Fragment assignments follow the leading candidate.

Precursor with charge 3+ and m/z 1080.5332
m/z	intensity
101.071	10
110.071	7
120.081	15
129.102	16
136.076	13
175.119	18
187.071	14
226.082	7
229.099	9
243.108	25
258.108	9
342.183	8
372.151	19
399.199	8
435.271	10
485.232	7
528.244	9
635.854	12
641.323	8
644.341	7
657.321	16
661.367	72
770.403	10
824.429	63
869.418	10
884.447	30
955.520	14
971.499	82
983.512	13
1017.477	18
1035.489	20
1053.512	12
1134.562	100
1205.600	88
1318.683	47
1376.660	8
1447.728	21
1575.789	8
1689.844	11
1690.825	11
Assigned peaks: [(175.119, "y1"), (435.271, "y3"), (661.367, "y5"), (824.429, "y6"), (971.499, "y7"), (1205.600, "y9"), (1318.683, "y10"), (1447.728, "y11"), (1575.789, "y12"), (187.071, "b2"), (1134.562, "b10"), (1053.512, "b19^2"), (644.341, "y5-NH3"), (1376.660, "b12-H2O"), (243.108, "int. NQ"), (258.108, "int. QE"), (372.151, "int. NQE"), (399.199, "int. GVNQ"), (485.232, "int. NQEL"), (101.071, "Imm-Q"), (110.071, "Imm-H"), (120.081, "Imm-F"), (136.076, "Imm-Y")]
Match: EGIHAQQKEP[Oxidation]M[Oxidation]IGVNQELAYFYPELFR 0.40; else EGIH[Oxidation]AQQKEP[Oxidation]MIGVNQELAYFYPELFR 0.20; else EGIH[Oxidation]AQQKEPM[Oxidation]IGVNQELAYFYPELFR 0.05; else another sequence or form 0.35
Observed mass: 3238.578 Da

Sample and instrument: The biological source of the sample is Homo sapiens. Conditions of this sample: material: ancient tooth. The proteins underwent trypsin digestion. The peptides were measured on Orbitrap Exploris 480.